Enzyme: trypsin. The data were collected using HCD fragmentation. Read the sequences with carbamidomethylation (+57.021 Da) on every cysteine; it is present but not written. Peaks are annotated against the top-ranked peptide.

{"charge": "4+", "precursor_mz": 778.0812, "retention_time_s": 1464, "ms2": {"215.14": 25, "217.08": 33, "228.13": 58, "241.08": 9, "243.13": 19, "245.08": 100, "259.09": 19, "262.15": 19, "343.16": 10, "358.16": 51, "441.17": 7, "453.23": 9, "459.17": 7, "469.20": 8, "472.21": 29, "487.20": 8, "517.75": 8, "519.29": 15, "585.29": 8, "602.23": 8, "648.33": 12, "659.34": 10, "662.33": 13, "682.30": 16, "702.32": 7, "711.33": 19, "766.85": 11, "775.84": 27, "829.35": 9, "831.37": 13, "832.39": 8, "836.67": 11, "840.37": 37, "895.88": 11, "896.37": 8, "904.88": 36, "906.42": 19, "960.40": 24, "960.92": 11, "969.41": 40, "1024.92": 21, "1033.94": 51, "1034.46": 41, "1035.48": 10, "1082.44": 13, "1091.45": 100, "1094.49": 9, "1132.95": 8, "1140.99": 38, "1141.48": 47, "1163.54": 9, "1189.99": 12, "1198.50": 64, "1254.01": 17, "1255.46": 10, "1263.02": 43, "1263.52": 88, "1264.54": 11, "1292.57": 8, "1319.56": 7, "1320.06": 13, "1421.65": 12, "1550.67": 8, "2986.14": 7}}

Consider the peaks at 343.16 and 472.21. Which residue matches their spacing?
A residue mass of 129.04, that of glutamate (E), matches the observed gap of 129.05.

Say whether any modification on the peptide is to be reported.
No, none.

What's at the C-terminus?
R = arginine.

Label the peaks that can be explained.
y2 +SR	262.15
y4 +KE	519.29
y5 +E	648.33
y7 +EE	906.42
y8^2 +K	517.75
y9 +E	1163.54
y10 +E	1292.57
y11 +E	1421.65
y11^2	711.33
y12 +E	1550.67
y12^2	775.84
y13^2 +E	840.37
y14^2 +E	904.88
y15^2 +E	969.41
y16^2 +E	1033.94
y17^2 +D	1091.45
y18^2 +V	1140.99
y19^2 +D	1198.50
y20^2 +E	1263.02
y21^2 +I	1319.56
b2 +NL	228.13
b3 +D	343.16
b4 +E	472.21
b5 +I	585.29
b7 +ED	829.35
y11-H2O^2	702.32
y12-H2O^2	766.85
y13-H2O^2	831.37
y14-H2O^2	895.88
y14-NH3^2	896.37
y15-H2O^2	960.40
y16-H2O^2	1024.92
y17-H2O^2	1082.44
y19-NH3^2	1189.99
y20-H2O^2	1254.01
int(EI-CO)	215.14
int(ES)	217.08
int(EE-H2O)	241.08
int(EI)	243.13
int(DE)	245.08
int(EE)	259.09
int(LDE)	358.16
int(EDVD)	459.17
int(DEIE)	487.20
y20^2 13C	1263.52
y21^2 13C	1320.06

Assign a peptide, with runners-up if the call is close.
NLDEIEDVDEEEEEEEEKEEEKESR (prob. 0.99)

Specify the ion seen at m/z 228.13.
For m/z 228.13, the assignment is b2: the first 2 residues (NL), charge 1+.

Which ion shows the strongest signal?
That peak, m/z 1091.45, is y17^2: the last 17 residues (DEEEEEEEEKEEEKESR), charge 2+.

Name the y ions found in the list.
y2, y4, y5, y7, y8, y9, y10, y11, y12, y13, y14, y15, y16, y17, y18, y19, y20 and y21.

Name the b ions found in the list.
b2, b3, b4, b5 and b7.